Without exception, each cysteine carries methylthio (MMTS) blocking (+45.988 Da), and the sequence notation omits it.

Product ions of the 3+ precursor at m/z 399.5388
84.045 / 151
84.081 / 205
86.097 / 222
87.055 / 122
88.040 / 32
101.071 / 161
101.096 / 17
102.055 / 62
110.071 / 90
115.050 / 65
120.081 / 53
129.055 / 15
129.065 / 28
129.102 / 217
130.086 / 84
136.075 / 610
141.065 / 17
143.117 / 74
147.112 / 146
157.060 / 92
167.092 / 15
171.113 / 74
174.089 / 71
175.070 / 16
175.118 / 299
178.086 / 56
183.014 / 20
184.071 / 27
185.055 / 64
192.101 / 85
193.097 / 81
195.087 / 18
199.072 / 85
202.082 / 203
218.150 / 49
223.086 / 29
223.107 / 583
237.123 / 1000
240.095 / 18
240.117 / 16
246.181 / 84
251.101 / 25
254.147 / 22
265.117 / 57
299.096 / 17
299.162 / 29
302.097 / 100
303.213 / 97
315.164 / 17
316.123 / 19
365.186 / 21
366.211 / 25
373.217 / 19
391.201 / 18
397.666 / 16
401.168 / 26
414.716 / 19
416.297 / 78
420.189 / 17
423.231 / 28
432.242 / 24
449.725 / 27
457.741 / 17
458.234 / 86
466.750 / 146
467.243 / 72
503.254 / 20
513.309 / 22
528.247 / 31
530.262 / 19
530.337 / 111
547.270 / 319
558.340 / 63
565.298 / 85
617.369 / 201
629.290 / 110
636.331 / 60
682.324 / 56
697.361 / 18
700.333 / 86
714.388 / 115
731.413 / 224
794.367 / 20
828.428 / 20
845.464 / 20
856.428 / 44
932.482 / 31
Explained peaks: 175.118 y1 +R, 303.213 y2 +K, 416.297 y3 +L, 530.337 y4 +N, 617.369 y5 +S, 731.413 y6 +N, 366.211 y6++, 423.231 y7++ +N, 932.482 y8 +S, 466.750 y8++, 265.117 b2 +TY, 513.309 y4-NH3, 714.388 y6-NH3, 828.428 y7-NH3, 414.716 y7-NH3++, 457.741 y8-H2O++, 458.234 y8-NH3++, 237.123 a2, 184.071 int(SN-H2O), 202.082 int(SN), 223.107 int(YS-CO), 251.101 int(YS), 315.164 int(SNL), 316.123 int(SNN), 84.081 imm. K-NH3, 86.097 imm. L/I, 87.055 imm. N, 136.075 imm. Y
First choice: TYSNNSNLKR
P(correct): 0.99
Mods: none
Chemical formula: C49H81N17O18
Theoretical neutral mass: 1195.5945 Da
Explained intensity: 57%
Cleavages seen: 8 of 9
Protein: Nuclear GTP-binding protein NUG1 (NUG1, P40010)
Observed mass: 1195.595 Da

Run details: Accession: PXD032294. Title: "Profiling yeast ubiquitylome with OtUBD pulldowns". organism=Saccharomyces cerevisiae. Sample details: material: whole cell lysate, affinity pulldown eluate; medium: YPD; time: mid-exponential phase. Peptides were produced with trypsin as the protease. The peptides were measured on Q Exactive.